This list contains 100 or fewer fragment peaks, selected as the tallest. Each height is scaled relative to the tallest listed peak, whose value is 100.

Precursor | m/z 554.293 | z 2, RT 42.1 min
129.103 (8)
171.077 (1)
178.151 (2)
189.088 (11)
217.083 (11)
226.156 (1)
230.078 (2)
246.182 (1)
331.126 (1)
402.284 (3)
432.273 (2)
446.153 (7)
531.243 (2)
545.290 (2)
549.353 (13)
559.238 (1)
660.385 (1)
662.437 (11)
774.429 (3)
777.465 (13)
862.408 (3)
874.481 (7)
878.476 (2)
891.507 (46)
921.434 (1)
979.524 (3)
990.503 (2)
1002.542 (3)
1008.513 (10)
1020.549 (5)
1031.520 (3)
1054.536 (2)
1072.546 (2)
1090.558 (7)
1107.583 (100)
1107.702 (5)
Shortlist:
1. SENDIFRKV [very strong]
Mods: none; Calculated mass: 1106.5720 Da; Explained intensity: 83%; Bond coverage: 8 of 8; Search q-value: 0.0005; Species: Homo sapiens; Residues the ladder does not order: none
Fragment annotation: prec (1107.583) | y7 (891.507) | y4 (549.353) | y6 (777.465) | a2 (189.088) | b2 (217.083) | y5 (662.437) | y7-NH3 (874.481) | b4 (446.153) | y8 (1020.549) | b7 (862.408) | y3 (402.284) | y8-H2O (1002.542) | b8 (990.503) | internal FRK (432.273) | prec-H2O^2 (545.290) | internal ND (230.078) | a5 (531.243) | b3 (331.126) | y2 (246.182) | b5 (559.238)

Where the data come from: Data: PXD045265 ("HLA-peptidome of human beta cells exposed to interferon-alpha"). Taxonomy: Homo sapiens. Sample details: strain: ECN90 beta-cell line; material: pancreatic beta cells; treatment: interferon-alpha; fraction: odd HPLC fractions pool. Measurement was carried out with no protease digestion. The instrument used was Q Exactive HF.